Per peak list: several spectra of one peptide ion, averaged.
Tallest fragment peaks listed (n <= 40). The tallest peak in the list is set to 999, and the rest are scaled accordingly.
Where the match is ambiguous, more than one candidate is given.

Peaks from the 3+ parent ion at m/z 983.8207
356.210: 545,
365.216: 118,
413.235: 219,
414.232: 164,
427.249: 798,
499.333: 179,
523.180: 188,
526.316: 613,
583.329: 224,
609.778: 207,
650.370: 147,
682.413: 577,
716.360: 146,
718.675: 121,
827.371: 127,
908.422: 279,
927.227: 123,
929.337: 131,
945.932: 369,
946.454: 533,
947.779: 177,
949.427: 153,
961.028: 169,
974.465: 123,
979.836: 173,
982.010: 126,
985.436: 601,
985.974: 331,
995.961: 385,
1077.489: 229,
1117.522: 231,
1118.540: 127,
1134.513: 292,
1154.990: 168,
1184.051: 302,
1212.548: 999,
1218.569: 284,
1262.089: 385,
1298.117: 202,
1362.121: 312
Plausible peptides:
1. ILEAVGVDYVDESEVLTPADDAHHINK (0.90)
Molecular formula: C129H201N33O46
Explained intensity: 60%
Residues the ladder does not order: D8-V10, D11-L16, P18-A19, D20-K27
Explained peaks:
949.427: y(8)
1117.522: y(10)
1218.569: y(11)
609.778: y(11)++
945.932: y(17)++
1134.513: y(20)++
1184.051: y(21)++
1212.548: y(22)++
1262.089: y(23)++
1362.121: y(25)++
908.422: y(25)+++
356.210: b(3)
427.249: b(4)
526.316: b(5)
583.329: b(6)
682.413: b(7)
413.235: LEAV internal
1118.540: y(10) isotope

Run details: The biological source of the sample is Zea mays. Fragmentation: CID.